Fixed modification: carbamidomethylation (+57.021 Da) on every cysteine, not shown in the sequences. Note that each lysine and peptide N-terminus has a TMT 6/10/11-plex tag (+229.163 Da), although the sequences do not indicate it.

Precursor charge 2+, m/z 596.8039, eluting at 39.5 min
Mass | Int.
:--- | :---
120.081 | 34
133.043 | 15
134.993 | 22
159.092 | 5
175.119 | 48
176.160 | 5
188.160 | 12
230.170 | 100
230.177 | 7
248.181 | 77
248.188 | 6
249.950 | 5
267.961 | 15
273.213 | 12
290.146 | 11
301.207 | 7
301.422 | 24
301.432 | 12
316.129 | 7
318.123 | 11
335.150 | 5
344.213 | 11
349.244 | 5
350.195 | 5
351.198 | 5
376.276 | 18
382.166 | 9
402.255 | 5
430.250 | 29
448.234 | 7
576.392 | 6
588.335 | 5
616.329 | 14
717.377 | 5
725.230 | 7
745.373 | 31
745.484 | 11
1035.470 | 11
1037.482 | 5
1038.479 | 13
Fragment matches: 133.043 is C(cam) immonium, 159.092 is W immonium, 175.119 is y1, 230.170 is intact tag, 273.213 is a1, 301.207 is b1, 318.123 is y2-NH3, 335.150 is y2, 402.255 is a2, 430.250 is b2, 448.234 is y3, 588.335 is a3, 616.329 is b3, 717.377 is a4, 745.373 is b4
Candidate peptides:
#1 AEWELCR [99%]
PTMs: only the fixed ones | Molecular formula: C49[13C]4H82N13[15N]O15S | Precursor error: +1.9 ppm | Matched intensity: 47% | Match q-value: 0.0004 | Neutral mass: 1191.593 Da

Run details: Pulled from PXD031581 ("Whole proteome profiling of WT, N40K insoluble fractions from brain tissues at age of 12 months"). Sample species: Mus musculus. Digestion was done with trypsin. Fragmentation: HCD; instrument: Q Exactive HF.